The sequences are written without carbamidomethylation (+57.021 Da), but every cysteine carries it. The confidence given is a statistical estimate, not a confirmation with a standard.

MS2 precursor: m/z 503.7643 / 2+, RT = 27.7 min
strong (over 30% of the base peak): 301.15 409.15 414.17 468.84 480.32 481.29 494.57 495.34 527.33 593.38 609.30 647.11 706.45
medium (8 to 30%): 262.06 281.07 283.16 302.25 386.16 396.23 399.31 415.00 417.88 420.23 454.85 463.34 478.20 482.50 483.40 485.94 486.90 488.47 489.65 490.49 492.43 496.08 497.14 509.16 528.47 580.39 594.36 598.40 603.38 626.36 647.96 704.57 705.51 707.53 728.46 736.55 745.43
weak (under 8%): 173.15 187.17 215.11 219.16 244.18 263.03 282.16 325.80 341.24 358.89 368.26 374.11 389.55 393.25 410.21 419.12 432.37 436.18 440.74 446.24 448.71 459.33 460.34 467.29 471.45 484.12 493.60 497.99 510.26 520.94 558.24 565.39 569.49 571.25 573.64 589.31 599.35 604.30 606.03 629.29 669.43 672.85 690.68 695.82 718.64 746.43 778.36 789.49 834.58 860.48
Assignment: DGQILAFDK
Chance of being right: 99%
Alternatives: none close
Modifications: none; Elemental formula: C45H71N11O15; Bonds covered: 7 of 8; Residues the ladder does not order: D1-G2
Ions assigned:
m/z 262.06: y2
m/z 409.15: y3
m/z 480.32: y4
m/z 593.38: y5
m/z 706.45: y6
m/z 834.58: y7
m/z 417.88: y7++
m/z 173.15: b2
m/z 301.15: b3
m/z 414.17: b4
m/z 527.33: b5
m/z 598.40: b6
m/z 745.43: b7
m/z 860.48: b8
m/z 244.18: y2-H2O
m/z 283.16: b3-H2O
m/z 396.23: b4-H2O
m/z 580.39: b6-H2O
m/z 728.46: b7-NH3
m/z 494.57: precursor-H2O++
m/z 410.21: y3 13C
m/z 415.00: b4 13C
m/z 481.29: y4 13C
m/z 528.47: b5 13C
m/z 594.36: y5 13C
m/z 599.35: b6 13C
m/z 707.53: y6 13C

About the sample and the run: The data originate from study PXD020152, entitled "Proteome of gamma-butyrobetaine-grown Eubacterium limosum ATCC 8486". Species: Eubacterium limosum. Conditions of this sample: strain: ATCC 8486; genome: CP019962.1; material: cells; treatment: gamma-butyrobetaine as growth substrate; dose: 50 mM; medium: defined anaerobic low salt medium. Protease for the digest: trypsin. MS/MS acquired on Orbitrap Fusion. Fragments were measured at unit resolution, so match them within 0.5 m/z.